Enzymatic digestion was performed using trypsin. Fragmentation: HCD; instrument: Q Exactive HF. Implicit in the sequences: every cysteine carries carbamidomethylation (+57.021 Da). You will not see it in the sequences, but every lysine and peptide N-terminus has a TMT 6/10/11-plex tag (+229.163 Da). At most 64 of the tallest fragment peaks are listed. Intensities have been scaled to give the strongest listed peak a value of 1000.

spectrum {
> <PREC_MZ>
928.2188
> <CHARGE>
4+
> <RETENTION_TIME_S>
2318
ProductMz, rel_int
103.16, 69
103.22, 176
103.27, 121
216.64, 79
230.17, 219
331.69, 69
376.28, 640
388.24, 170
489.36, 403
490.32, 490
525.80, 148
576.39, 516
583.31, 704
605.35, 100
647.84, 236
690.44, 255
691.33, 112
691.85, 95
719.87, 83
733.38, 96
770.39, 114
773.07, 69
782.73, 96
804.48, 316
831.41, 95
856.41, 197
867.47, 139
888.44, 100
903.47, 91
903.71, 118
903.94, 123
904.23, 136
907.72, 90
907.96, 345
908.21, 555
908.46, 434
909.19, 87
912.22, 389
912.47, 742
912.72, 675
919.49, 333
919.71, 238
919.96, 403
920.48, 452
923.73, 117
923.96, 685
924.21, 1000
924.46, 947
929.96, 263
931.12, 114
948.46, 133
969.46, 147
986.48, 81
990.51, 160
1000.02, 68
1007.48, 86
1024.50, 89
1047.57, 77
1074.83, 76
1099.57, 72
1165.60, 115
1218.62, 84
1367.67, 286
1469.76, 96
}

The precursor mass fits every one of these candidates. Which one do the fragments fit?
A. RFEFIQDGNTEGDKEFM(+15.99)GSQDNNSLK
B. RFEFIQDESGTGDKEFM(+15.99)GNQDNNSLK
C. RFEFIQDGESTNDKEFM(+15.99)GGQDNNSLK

B fits best. The b and y ions that match come to 14 for A, 22 for B and 16 for C.

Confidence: confident
Marked peaks: 376.28 is y(1), 489.36 is y(2), 576.39 is y(3), 690.44 is y(4), 804.48 is y(5), 1047.57 is y(7), 1218.62 is y(9), 1000.02 is y(13)++, 331.69 is b(3)++, 525.80 is b(6)++, 583.31 is b(7)++, 647.84 is b(8)++, 719.87 is b(10)++, 770.39 is b(11)++, 856.41 is b(13)++, 1099.57 is b(15)++, 733.38 is b(15)+++, 831.41 is b(17)+++, 888.44 is b(19)+++, 931.12 is b(20)+++, 969.46 is b(21)+++, 1007.48 is b(22)+++, 912.22 is precursor-CH4SO++++, 923.96 is precursor-NH3++++, 230.17 is tag ion, 912.47 is precursor-CH4SO++++ 13C, 912.72 is precursor-CH4SO++++ 13C2, 924.21 is precursor-NH3++++ 13C, 924.46 is precursor-NH3++++ 13C2